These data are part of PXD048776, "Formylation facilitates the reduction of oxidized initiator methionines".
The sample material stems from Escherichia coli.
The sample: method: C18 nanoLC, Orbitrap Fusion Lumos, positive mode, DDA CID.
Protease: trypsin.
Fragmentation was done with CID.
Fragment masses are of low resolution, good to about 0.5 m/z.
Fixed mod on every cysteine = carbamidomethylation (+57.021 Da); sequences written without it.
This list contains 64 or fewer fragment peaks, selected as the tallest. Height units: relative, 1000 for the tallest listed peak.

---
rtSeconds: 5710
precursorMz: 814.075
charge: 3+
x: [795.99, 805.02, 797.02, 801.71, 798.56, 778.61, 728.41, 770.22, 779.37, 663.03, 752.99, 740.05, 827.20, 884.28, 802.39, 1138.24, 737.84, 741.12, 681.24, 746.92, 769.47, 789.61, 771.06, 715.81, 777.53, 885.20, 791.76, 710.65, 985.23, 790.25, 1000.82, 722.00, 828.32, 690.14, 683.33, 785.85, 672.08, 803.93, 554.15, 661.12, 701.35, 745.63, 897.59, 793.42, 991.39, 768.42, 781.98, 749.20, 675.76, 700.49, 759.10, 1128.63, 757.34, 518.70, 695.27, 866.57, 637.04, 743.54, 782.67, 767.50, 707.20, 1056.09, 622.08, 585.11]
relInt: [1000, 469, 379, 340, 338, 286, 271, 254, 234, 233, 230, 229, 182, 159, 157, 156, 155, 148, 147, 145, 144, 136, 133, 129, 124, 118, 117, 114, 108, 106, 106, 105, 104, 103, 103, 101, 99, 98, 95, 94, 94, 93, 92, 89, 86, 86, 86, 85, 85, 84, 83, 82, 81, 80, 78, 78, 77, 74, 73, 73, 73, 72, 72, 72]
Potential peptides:
* (+26.02)-VTTIIQGGTSSVTALTGSTEESQF: 0.35
Fragment matches: 740.05 = y6, 827.20 = y7, 884.28 = y8, 985.23 = y9, 554.15 = b5, 728.41 = b15(2+), 1138.24 = b23(2+), 622.08 = y5-17, 798.56 = b17-18(2+), 828.32 = y7 13C